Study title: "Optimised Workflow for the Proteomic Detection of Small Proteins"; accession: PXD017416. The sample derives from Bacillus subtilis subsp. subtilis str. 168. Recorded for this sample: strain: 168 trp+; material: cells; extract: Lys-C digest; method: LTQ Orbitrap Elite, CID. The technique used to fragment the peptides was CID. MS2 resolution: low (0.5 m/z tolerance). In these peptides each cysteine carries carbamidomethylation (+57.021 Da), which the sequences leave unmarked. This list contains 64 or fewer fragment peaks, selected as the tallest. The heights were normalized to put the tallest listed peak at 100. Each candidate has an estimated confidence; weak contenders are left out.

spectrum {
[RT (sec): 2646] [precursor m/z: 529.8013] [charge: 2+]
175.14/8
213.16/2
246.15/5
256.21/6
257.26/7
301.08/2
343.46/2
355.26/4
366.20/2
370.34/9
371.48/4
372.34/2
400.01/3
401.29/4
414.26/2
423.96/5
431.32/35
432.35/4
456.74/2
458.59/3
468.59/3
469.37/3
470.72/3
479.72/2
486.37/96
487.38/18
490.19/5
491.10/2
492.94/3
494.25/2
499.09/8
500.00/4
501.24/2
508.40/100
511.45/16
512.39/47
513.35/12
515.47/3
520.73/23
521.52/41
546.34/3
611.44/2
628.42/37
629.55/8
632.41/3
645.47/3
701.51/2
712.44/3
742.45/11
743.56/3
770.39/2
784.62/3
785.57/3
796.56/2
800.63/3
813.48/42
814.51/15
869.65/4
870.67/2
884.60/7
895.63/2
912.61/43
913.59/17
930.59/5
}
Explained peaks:
246.15 → y2 +VK
431.32 → y5 +GGA
546.34 → y6 +D
645.47 → y7 +V
401.29 → y8++ +R
513.35 → b4
628.42 → b5 +D
742.45 → b7 +GG
813.48 → b8 +A
912.61 → b9 +V
611.44 → b5-NH3
520.73 → precursor-H2O++
432.35 → y5 M+1
629.55 → b5 M+1
743.56 → b7 M+1
814.51 → b8 M+1
913.59 → b9 M+1
Candidate sequences:
  [+43.0058]-TLRVDGGAVK (80%)